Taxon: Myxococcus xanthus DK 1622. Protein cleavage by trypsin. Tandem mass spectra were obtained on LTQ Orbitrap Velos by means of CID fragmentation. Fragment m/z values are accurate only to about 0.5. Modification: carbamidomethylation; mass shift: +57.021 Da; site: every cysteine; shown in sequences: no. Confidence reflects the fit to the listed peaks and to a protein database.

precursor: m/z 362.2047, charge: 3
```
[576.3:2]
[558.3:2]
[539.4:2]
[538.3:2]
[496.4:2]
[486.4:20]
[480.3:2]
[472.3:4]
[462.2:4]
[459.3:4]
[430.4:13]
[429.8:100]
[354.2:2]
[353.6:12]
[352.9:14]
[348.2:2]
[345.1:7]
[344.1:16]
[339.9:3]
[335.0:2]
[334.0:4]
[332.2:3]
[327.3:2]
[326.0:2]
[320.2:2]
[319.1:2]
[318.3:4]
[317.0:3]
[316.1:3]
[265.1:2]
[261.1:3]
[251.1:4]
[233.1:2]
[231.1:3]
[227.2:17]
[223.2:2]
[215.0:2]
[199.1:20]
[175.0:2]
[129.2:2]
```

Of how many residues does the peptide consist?
The peptide is 10 residues long.

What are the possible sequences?
LLDGKPEANK (very strong, 99%)

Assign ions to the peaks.
261.1 = y2 +NK, 332.2 = y3 +A, 558.3 = y5 +PE, 344.1 = y6++ +K, 429.8 = y8++ +DG, 486.4 = y9++ +L, 227.2 = b2 +LL, 199.1 = a2